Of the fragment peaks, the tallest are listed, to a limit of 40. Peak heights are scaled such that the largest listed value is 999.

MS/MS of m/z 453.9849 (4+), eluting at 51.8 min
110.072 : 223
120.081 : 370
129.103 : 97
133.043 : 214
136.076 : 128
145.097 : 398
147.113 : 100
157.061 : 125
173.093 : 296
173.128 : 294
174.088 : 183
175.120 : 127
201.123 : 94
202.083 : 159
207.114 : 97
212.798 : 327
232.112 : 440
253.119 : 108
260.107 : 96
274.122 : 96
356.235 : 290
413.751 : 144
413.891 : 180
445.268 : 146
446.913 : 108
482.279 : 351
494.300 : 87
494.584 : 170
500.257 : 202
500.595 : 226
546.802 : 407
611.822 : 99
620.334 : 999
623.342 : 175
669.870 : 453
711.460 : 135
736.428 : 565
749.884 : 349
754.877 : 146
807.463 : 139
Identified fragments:
mz,ion
175.120,y1 +R
711.460,y6
356.235,y6^2
413.751,y7^2 +D
482.279,y8^2 +H
546.802,y9^2 +E
620.334,y10^2 +F
413.891,y10^3
669.870,y11^2 +V
446.913,y11^3
749.884,y12^2 +C(cam)
500.257,y12^3
202.083,b2 +NS
611.822,y10-NH3^2
174.088,a2
173.128,int(SI-CO)
201.123,int(SI)
232.112,int(C(cam)V-CO)
260.107,int(C(cam)V)
274.122,int(IC(cam))
110.072,imm. H
120.081,imm. F
133.043,imm. C(cam)
500.595,y12^3 13C
Best hit: NSIC(cam)VFEHDIGRPLR
Assignment confidence: 0.99
Also possible: none in contention
Modifications: carbamidomethylation on C4
Elemental formula: C78H125N25O23S
Calculated mass: 1811.9101 Da
Precursor mass error: +0.2 ppm
Cleavages seen: 9 of 14
Source protein: Amine oxidase (aoc2, A0A8M1N4I9)
Location: 415-429
Species: Danio rerio
Neutral mass: 1811.910 Da
Order taken from the database: N1-S2, I10-L14

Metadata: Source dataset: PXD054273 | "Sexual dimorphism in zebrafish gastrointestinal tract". Taxonomy: Danio rerio. Experimental condition: material: gastrointestinal tract. The digest was prepared with trypsin. Instrument: Q Exactive HF; fragmentation: HCD.